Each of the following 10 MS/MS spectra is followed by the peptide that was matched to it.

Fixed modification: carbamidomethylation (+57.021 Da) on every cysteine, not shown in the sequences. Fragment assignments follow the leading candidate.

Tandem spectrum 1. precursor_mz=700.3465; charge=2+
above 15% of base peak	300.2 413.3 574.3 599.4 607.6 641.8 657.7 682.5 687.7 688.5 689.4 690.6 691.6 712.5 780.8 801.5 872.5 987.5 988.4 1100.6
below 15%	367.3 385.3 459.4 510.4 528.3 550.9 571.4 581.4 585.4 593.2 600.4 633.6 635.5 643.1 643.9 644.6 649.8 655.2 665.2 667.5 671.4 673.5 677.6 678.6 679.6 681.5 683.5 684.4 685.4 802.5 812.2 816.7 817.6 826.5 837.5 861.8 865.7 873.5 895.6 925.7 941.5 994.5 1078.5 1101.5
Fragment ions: 300.2 (b3); 385.3 (a4); 413.3 (b4); 459.4 (y4); 510.4 (b5-H2O); 528.3 (b5); 550.9 (y10^2); 571.4 (a6); 574.3 (y5); 581.4 (b6-H2O); 599.4 (b6); 600.4 (b6+i); 607.6 (y11^2); 665.2 (y12^2); 671.4 (y6-NH3); 688.5 (y6); 689.4 (y6+i); 691.6 (precursor-H2O^2); 712.5 (b7); 801.5 (y7); 802.5 (y7+i); 826.5 (b8); 872.5 (y8); 873.5 (y8+i); 941.5 (b9); 987.5 (y9); 988.4 (y9+i); 1078.5 (b10); 1100.6 (y10); 1101.5 (y10+i)
Top hit: ADLIDAINDHFGV
Reliability: 99%
Modifications: none; Calculated mass: 1398.6779 Da; Intensity explained: 63%; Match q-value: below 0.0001

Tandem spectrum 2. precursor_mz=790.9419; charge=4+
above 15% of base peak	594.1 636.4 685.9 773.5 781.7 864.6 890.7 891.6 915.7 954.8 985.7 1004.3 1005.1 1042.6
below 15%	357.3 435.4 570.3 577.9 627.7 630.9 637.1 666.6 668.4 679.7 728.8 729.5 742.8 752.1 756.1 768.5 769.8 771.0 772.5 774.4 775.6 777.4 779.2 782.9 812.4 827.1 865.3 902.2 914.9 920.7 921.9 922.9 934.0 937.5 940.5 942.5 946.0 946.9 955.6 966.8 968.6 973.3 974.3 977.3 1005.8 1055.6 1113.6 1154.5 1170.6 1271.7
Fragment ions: 570.3 (b6); 812.4 (b8); 827.1 (y23^3); 890.7 (y17^2); 940.5 (y26^3); 954.8 (y18^2); 1004.3 (y19^2); 1055.6 (b10); 1154.5 (b11)
Top hit: GAITNILEENVVQPLLVSTSAIHLATETVK
Reliability: 90%
Modifications: none; Calculated mass: 3159.7391 Da; Intensity explained: 33%; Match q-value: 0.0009

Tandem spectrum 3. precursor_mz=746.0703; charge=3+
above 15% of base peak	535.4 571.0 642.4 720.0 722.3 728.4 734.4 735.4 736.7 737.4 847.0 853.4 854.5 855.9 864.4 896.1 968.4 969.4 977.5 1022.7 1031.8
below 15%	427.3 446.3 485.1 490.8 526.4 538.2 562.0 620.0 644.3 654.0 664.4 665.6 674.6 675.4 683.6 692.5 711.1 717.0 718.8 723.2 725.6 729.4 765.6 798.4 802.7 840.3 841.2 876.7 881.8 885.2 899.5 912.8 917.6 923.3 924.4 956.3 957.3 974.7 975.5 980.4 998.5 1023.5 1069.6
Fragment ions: 446.3 (y4); 535.4 (b11^2); 571.0 (b12^2); 620.0 (y12^2); 642.4 (y6); 692.5 (b14^2); 720.0 (y14^2); 798.4 (b8); 853.4 (y8); 854.5 (y8+i); 896.1 (b18^2); 899.5 (b9); 968.4 (y9); 969.4 (y9+i); 998.5 (b10); 1031.8 (b21^2); 1069.6 (b11)
Top hit: QPVSSSVITVAAQDPNPVGTIR
Reliability: 90%
Modifications: none; Calculated mass: 2235.1859 Da; Intensity explained: 32%; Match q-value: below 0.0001

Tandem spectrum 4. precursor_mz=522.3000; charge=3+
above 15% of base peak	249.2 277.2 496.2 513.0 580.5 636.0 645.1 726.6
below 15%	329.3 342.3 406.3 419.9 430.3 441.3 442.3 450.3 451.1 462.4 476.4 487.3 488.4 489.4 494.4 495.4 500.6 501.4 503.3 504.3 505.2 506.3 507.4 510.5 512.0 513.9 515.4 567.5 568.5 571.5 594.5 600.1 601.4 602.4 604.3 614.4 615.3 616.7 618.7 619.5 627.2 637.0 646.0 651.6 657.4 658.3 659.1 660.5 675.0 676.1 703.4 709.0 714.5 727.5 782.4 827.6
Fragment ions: 249.2 (a2); 277.2 (b2); 329.3 (y3); 406.3 (b3); 430.3 (y4); 476.4 (b8^2); 501.4 (y5); 503.3 (b4); 580.5 (y11^2); 614.4 (y6); 615.3 (y6+i); 636.0 (y12-H2O^2); 645.1 (y12^2); 726.6 (y13^2)
Top hit: LYEPVHVIIATPGR
Reliability: 99%
Modifications: none; Calculated mass: 1563.8773 Da; Intensity explained: 53%; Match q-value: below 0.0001

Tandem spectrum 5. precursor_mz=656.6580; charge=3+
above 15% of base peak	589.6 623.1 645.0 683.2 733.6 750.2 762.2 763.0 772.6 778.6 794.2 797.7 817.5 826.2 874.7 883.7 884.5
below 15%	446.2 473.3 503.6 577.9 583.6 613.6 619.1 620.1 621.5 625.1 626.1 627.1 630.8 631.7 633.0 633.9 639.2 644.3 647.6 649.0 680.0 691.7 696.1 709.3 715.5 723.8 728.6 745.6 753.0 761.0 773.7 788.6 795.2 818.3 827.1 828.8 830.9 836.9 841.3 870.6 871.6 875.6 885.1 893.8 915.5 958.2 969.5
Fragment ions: 446.2 (b5); 473.3 (y4); 589.6 (y17^3); 683.2 (y12^2); 709.3 (y6); 733.6 (y13^2); 762.2 (y14^2); 797.7 (y15^2); 826.2 (y16^2); 883.7 (y17^2)
Top hit: AMDGAGTNEDAIIHVIANR
Reliability: 99%
Modifications: none; Calculated mass: 1966.9531 Da; Intensity explained: 38%; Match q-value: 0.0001

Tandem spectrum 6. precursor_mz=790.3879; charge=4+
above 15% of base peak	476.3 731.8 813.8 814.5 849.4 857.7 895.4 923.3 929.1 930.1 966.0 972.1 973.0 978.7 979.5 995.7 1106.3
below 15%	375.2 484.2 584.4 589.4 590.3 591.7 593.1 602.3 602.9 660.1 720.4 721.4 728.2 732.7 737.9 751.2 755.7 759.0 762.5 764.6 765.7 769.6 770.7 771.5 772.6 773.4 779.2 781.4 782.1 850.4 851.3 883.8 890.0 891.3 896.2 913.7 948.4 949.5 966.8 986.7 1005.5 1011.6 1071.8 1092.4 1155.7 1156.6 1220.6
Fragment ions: 375.2 (y3); 476.3 (y4); 589.4 (y5); 590.3 (y5+i); 602.3 (y11^2); 720.4 (y6); 721.4 (y6+i); 813.8 (b24^3); 849.4 (y7); 850.4 (y7+i); 857.7 (b25^3); 895.4 (b26^3); 929.1 (b18^2); 948.4 (y8); 949.5 (y17^2); 972.1 (y27^3 or b28^3); 978.7 (b19^2); 995.7 (b29^3); 1106.3 (b22^2); 1155.7 (b23^2)
Top hit: STGTGKPMEITGTHTEIDVPSAVEMITEAR
Reliability: 90%
Modifications: none; Calculated mass: 3157.5271 Da; Intensity explained: 52%; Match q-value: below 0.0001

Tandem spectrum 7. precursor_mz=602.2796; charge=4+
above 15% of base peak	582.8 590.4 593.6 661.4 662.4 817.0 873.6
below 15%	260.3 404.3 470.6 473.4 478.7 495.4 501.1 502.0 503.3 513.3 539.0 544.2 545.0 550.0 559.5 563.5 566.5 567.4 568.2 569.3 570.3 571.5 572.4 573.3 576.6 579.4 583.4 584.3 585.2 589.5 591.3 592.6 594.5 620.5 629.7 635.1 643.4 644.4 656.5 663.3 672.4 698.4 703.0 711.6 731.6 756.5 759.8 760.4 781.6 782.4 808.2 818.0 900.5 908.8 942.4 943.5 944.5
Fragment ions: 404.3 (y3); 503.3 (y4); 545.0 (b15^3); 582.8 (b16^3); 590.4 (y5); 591.3 (y5+i); 661.4 (y6); 662.4 (y6+i); 756.5 (y7-H2O); 817.0 (b15^2); 873.6 (b16^2); 943.5 (b18-H2O^2)
Top hit: DGTKRDEQTEEDGGNLASVEQK
Reliability: 90%
Modifications: none; Calculated mass: 2405.0943 Da; Intensity explained: 54%; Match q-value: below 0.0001

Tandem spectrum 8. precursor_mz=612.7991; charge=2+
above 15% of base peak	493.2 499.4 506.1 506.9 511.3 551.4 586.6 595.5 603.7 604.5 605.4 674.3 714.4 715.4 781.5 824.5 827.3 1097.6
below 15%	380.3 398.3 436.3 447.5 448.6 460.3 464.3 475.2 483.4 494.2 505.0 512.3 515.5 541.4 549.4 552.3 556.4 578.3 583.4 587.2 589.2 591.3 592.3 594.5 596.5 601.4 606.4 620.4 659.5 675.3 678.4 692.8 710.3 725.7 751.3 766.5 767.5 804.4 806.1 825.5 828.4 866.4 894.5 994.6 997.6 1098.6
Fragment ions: 380.3 (b4-H2O); 398.3 (b4); 464.3 (y4); 483.4 (a5); 511.3 (b5); 512.3 (b5+i); 551.4 (y5); 552.3 (y5+i); 603.7 (precursor-H2O^2); 674.3 (b6); 675.3 (b6+i); 714.4 (y6); 715.4 (y6+i)
Top hit: (pyro)-QQGTIYSPGYK
Reliability: 95%
Modifications: cyclisation to pyroglutamate on the N-terminus; Calculated mass: 1223.5823 Da; Intensity explained: 28%; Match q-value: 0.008

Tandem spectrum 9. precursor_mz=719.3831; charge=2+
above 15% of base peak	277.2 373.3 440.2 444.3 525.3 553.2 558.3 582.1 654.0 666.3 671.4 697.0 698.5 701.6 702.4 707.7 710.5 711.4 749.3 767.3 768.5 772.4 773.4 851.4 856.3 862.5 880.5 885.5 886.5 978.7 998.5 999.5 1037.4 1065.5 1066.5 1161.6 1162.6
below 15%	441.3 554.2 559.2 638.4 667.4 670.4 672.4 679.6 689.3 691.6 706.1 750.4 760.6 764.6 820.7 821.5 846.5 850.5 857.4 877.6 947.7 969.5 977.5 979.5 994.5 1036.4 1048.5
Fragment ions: 277.2 (b2); 373.3 (y3); 440.2 (b3); 441.3 (b3+i); 444.3 (y4); 525.3 (a4); 553.2 (b4); 554.2 (b4+i); 558.3 (y5); 559.2 (y5+i); 638.4 (a5); 666.3 (b5); 667.4 (b5+i); 671.4 (y6); 672.4 (y6+i); 710.5 (precursor-H2O^2); 749.3 (b6-H2O); 750.4 (b6-H2O+i); 767.3 (b6); 772.4 (y7); 773.4 (y7+i); 862.5 (b7-H2O); 880.5 (b7); 885.5 (y8); 886.5 (y8+i); 977.5 (b8-NH3); 994.5 (b8); 998.5 (y9); 999.5 (y9+i); 1048.5 (b9-NH3); 1065.5 (b9); 1066.5 (b9+i); 1161.6 (y10)
Top hit: FEYIITLNAPEK
Reliability: 99%
Modifications: none; Calculated mass: 1436.7551 Da; Intensity explained: 63%; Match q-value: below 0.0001

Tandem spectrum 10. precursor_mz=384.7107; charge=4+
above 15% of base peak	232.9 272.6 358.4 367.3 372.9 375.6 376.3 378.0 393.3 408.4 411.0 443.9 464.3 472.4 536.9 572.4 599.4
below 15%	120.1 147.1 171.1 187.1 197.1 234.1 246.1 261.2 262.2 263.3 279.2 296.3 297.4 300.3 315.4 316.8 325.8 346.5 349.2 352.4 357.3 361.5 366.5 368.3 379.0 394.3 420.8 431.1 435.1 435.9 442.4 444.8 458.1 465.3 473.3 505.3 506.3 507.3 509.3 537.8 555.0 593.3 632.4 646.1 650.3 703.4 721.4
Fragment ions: 120.1 (Imm-F); 147.1 (y1); 232.9 (y4^2); 246.1 (y2); 272.6 (b7^3); 325.8 (y6^2); 358.4 (b10^3); 361.5 (y7^2); 372.9 (b6^2); 393.3 (y3); 394.3 (y3+i); 408.4 (b7^2); 443.9 (b8^2); 464.3 (y4); 465.3 (y4+i); 472.4 (b9^2); 536.9 (b10^2); 572.4 (b11^2); 593.3 (y5); 650.3 (y6); 721.4 (y7)
Top hit: KKFENPAAGEAFVK
Reliability: 99%
Modifications: none; Calculated mass: 1534.8144 Da; Intensity explained: 59%; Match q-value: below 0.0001

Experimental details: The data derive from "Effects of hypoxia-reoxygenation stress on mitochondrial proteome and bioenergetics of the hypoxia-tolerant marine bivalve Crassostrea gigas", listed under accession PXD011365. The biological material was derived from Magallana gigas. Protein digestion was performed with trypsin. Fragment tolerance: 0.5 m/z.